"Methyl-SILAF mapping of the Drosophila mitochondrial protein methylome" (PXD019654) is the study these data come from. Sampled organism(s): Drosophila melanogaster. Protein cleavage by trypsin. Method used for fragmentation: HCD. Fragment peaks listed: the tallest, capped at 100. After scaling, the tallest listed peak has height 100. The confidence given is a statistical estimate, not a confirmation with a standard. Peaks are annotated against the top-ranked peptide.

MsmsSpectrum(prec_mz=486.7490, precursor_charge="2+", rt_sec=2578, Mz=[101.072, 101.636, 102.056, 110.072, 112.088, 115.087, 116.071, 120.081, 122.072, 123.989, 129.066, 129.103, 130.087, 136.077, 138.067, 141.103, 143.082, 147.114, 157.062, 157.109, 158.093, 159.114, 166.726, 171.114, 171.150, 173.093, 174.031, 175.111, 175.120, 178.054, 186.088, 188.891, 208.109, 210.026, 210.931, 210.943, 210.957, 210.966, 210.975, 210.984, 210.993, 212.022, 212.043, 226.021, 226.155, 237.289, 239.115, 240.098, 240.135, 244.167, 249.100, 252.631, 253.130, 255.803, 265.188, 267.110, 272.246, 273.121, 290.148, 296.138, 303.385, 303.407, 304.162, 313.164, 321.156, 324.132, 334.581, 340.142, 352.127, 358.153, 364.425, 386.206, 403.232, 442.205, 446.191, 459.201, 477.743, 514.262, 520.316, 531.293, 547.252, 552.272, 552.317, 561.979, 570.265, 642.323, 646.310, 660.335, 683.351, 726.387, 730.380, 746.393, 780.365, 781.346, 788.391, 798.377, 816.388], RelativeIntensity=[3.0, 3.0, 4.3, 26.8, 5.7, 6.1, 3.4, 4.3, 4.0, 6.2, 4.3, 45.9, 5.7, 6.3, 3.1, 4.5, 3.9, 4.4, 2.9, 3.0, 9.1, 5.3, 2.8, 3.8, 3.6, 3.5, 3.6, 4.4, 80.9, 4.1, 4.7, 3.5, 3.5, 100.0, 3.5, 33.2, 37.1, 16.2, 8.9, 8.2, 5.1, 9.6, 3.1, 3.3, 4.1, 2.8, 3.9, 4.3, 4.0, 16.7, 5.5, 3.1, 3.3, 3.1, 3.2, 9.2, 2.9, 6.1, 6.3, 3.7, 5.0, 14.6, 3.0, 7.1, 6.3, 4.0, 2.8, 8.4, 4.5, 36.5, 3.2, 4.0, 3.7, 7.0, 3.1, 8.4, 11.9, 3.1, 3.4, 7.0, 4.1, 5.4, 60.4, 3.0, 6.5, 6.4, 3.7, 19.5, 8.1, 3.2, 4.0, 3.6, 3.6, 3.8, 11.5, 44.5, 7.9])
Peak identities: 101.072 = imm. Q; 102.056 = imm. E; 112.088 = imm. R-NH3; 129.066 = a1; 157.062 = b1; 157.109 = y1-H2O; 158.093 = y1-NH3; 175.120 = y1; 273.121 = y2-NH3; 290.148 = y2; 296.138 = b2-NH3; 313.164 = b2; 386.206 = y3-NH3; 403.232 = y3; 442.205 = b3; 477.743 = parent-H2O^2; 514.262 = y4-NH3; 531.293 = y4; 570.265 = b4; 642.323 = y5-H2O; 660.335 = y5; 683.351 = b5; 780.365 = b6-H2O; 781.346 = b6-NH3; 798.377 = b6
Assignment: (fo)-QREQLDR, probability 80%
Precursor neutral mass: 971.483 Da